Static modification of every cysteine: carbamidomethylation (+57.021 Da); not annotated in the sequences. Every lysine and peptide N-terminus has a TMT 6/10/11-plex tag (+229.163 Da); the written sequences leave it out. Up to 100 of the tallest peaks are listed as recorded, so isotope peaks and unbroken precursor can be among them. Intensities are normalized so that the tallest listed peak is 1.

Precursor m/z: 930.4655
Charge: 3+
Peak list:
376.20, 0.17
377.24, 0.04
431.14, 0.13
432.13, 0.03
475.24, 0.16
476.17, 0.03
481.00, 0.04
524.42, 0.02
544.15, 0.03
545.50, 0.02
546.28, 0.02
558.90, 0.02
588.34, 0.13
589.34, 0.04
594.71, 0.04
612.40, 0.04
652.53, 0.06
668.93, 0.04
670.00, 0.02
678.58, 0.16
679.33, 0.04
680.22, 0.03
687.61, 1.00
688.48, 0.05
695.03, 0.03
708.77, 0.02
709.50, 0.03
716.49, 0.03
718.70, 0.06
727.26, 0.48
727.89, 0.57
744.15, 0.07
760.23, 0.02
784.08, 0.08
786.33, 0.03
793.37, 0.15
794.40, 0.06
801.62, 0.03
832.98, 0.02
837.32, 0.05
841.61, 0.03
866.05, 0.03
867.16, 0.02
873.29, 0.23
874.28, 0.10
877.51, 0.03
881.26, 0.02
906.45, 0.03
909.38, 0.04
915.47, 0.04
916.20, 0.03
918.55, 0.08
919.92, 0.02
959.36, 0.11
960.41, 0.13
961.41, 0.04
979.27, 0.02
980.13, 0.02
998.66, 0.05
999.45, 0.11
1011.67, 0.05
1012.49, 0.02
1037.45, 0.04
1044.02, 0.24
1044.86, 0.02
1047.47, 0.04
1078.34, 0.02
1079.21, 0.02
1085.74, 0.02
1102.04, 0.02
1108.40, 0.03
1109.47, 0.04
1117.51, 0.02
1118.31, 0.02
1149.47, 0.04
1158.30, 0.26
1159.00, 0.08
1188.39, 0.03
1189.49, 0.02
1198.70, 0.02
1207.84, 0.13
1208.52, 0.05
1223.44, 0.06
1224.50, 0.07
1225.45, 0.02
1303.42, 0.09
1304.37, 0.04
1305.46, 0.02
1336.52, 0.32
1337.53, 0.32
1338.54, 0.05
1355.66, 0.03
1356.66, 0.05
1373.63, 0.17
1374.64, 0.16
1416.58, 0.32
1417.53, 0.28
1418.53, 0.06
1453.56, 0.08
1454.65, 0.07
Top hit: DY[Phospho]GDLPFADIPNDSPFQIVK - fairly confident, 85%; or DYGDLPFADIPNDS[Phospho]PFQIVK - doubtful, 15%
The peaks do not settle the modification site.
Modifications: phosphorylation on Y2
Molecular formula: C120[13C]8H192N25[15N]2O40P
Monoisotopic mass: 2788.3767 Da
Error: -0.7 ppm
Neutral mass: 2788.375 Da
Stretches of unproven order: D1-D4, P6-F7, P11-D13, P15-F16
Assignments under the best match: 687.61 = y10++, 1416.58 = b10, 1417.53 = b10 M+1, 1158.30 = b18++, 873.29 = b5, 1373.63 = y10, 376.20 = y1, 475.24 = y2, 1374.64 = y10 M+1, 588.34 = y3, 960.41 = y6, 1207.84 = b19++, 959.36 = y15++, 874.28 = b5 M+1, 1303.42 = b9, 961.41 = y6 M+1, 915.47 = b14++, 589.34 = y3 M+1, 1047.47 = y7, 1037.45 = b16++, 1304.37 = b9 M+1, 377.24 = y1 M+1, 476.17 = y2 M+1, 716.49 = y4, 1188.39 = b8, 1355.66 = y10-H2O, 760.23 = b4, 1117.51 = b7, 1189.49 = b8 M+1

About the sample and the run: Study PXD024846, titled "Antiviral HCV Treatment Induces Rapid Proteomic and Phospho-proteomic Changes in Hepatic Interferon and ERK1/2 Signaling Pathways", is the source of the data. Biological source: Homo sapiens. Sample conditions: material: liver biopsy; clinical group: chronic hepatitis C virus infection; treatment: before and after direct-acting antiviral therapy mixed in TMT plex. The mass spectrometer was Orbitrap Fusion. The fragment scans are low resolution (about ±0.5 m/z).